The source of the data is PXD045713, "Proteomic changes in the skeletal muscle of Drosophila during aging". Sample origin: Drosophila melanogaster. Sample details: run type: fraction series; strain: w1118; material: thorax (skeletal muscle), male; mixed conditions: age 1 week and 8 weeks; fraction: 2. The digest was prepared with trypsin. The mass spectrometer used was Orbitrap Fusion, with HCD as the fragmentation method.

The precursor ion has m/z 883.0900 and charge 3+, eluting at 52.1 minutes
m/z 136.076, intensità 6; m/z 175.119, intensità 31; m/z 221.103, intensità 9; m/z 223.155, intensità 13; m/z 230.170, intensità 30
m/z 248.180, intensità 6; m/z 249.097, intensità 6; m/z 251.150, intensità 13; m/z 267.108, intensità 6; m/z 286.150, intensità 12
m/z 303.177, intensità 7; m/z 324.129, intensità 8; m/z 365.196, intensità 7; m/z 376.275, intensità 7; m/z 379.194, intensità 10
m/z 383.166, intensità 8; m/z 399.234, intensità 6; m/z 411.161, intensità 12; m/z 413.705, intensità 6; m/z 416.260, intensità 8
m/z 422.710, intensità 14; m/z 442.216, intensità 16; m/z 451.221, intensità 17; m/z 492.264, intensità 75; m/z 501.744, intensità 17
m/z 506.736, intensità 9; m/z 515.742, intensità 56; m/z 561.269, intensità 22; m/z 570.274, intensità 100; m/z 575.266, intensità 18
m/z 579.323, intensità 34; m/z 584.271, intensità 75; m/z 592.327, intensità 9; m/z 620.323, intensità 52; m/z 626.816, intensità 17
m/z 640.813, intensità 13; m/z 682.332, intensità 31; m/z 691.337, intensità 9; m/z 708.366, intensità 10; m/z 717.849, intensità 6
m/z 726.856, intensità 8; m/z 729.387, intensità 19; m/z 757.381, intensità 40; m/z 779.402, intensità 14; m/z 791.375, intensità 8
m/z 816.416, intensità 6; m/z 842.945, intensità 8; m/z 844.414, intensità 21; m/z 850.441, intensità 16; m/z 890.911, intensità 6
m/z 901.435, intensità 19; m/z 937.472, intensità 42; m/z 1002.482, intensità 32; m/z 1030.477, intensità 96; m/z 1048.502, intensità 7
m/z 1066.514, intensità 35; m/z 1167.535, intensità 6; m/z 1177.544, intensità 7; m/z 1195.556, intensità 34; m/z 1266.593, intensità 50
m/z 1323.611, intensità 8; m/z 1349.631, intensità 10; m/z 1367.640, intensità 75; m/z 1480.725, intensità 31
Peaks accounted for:
imm(Y) 136.076
y1 175.119
int. HL-28 223.155
intact tag 230.170
int. EH-18 249.097
int. HL 251.150
int. EH 267.108
y2-17 286.150
y2 303.177
int. GEH 324.129
b4^2+ 379.194
y3-17 399.234
int. HSGE 411.161
b5-18^2+ 413.705
y3 416.260
b5^2+ 422.710
b6-18^2+ 442.216
b6^2+ 451.221
b2 492.264
b7-18^2+ 506.736
b7^2+ 515.742
b8-18^2+ 575.266
y4 579.323
b8^2+ 584.271
a3 592.327
b3 620.323
b9^2+ 640.813
b10-18^2+ 682.332
b10^2+ 691.337
y5 708.366
b11-18^2+ 717.849
b11^2+ 726.856
a4 729.387
b4 757.381
y6 779.402
b12^2+ 791.375
a5 816.416
b5 844.414
y7 850.441
b6 901.435
y8 937.472
a7 1002.482
b7 1030.477
y9-18 1048.502
y9 1066.514
b8 1167.535
y10-18 1177.544
y10 1195.556
y11 1266.593
y12-18 1349.631
y12 1367.640
y13 1480.725
Possible identities: {"[TMT6plex]-FDQHSGEHLTAEESAAEYLQR": 0.99}
PTMs: a TMT 6/10/11-plex tag on the N-terminus; Explained intensity: 85%; Cleavages seen: 19 of 20; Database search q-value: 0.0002; Precursor neutral mass: 2646.248 Da; Residues whose order the peaks leave open: F1-D2